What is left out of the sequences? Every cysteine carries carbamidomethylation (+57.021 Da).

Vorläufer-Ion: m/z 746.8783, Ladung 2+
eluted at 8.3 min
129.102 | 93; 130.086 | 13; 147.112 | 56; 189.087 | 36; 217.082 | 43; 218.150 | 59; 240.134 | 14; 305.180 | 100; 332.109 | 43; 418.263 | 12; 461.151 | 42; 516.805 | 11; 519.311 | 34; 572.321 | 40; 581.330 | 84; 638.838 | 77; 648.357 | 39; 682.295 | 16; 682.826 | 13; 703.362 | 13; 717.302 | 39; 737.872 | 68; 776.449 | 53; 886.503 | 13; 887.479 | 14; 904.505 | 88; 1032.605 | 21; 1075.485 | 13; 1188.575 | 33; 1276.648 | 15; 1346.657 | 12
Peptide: SEDEKQKETISAK (prob. 99%)
PTMs: none; Explained intensity: 95%; Backbone bonds with an ion: 12 of 12; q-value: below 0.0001; Protein: Heat shock 70 kDa protein cognate 4 (100114493, A0A7M6UWG2); Protein's organism: Nasonia vitripennis; Stretches of unproven order: none
What each peak is:
129.102 | 93 = y1-H2O; 130.086 | 13 = y1-NH3; 147.112 | 56 = y1; 189.087 | 36 = a2; 217.082 | 43 = b2; 218.150 | 59 = y2; 240.134 | 14 = ?; 305.180 | 100 = y3; 332.109 | 43 = b3; 418.263 | 12 = y4; 461.151 | 42 = b4; 516.805 | 11 = y9++; 519.311 | 34 = y5; 572.321 | 40 = y10-H2O++; 581.330 | 84 = y10++; 638.838 | 77 = y11++; 648.357 | 39 = y6; 682.295 | 16 = ?; 682.826 | 13 = ?; 703.362 | 13 = y12++; 717.302 | 39 = b6; 737.872 | 68 = precursor-H2O++; 776.449 | 53 = y7; 886.503 | 13 = y8-H2O; 887.479 | 14 = y8-NH3; 904.505 | 88 = y8; 1032.605 | 21 = y9; 1075.485 | 13 = b9; 1188.575 | 33 = b10; 1276.648 | 15 = ?; 1346.657 | 12 = b12

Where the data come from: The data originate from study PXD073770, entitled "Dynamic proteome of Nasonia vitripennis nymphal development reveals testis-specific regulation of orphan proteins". The biological source of the sample is Nasonia vitripennis. The proteins had been digested by trypsin. MS instrument: Q Exactive HF.